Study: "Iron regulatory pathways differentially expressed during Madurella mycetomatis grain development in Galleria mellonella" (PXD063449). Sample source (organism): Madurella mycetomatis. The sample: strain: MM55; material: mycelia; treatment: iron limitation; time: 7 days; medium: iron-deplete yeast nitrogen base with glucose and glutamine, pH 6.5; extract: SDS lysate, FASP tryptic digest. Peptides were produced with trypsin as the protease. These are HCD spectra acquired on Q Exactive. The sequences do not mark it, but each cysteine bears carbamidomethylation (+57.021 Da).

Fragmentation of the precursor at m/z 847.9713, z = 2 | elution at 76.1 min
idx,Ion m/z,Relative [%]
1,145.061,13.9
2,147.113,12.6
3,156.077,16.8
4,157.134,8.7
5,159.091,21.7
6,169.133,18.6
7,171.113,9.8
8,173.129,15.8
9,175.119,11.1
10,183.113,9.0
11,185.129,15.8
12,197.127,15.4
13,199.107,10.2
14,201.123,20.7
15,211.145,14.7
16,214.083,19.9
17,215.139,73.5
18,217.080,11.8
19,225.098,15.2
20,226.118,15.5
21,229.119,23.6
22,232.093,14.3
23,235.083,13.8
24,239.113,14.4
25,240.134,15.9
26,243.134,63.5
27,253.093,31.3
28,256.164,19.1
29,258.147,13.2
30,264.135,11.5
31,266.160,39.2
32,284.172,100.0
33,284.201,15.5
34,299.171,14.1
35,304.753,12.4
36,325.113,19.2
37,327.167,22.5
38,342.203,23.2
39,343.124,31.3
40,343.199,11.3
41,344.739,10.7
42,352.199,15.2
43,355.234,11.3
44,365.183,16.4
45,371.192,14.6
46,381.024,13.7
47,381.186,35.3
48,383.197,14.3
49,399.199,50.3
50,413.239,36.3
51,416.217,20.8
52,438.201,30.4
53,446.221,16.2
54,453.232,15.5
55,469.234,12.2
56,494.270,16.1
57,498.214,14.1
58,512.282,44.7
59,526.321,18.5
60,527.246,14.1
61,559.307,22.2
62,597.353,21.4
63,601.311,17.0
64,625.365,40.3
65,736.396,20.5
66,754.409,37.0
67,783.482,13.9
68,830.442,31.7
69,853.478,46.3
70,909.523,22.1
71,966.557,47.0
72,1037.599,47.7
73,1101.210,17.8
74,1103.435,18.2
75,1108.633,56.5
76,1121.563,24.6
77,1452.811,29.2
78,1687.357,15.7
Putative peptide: LESGSLAAIVEIIDHK, confident, 99%
Chemical formula: C75H127N19O25; Monoisotopic mass: 1693.9251 Da; Precursor mass error: +1.8 ppm; Matched intensity: 49%; Backbone bonds with an ion: 11 of 15; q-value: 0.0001; Order taken from the database: L1-E2, S3-L6
Annotated peaks: 147.11 [y1]; 284.17 [y2]; 399.20 [y3]; 512.28 [y4]; 625.37 [y5]; 754.41 [y6]; 853.48 [y7]; 966.56 [y8]; 1037.60 [y9]; 1108.63 [y10]; 1452.81 [y14]; 243.13 [b2]; 266.16 [y2-H2O]; 381.19 [y3-H2O]; 494.27 [y4-H2O]; 736.40 [y6-H2O]; 215.14 [a2]; 214.08 [internal-SGS-H2O]; 232.09 [internal-SGS]; 256.16 [internal-LAA]; 342.20 [internal-IVE]; 343.20 [internal-SLAA]; 355.23 [internal-AAIV]; 413.24 [internal-AIVE]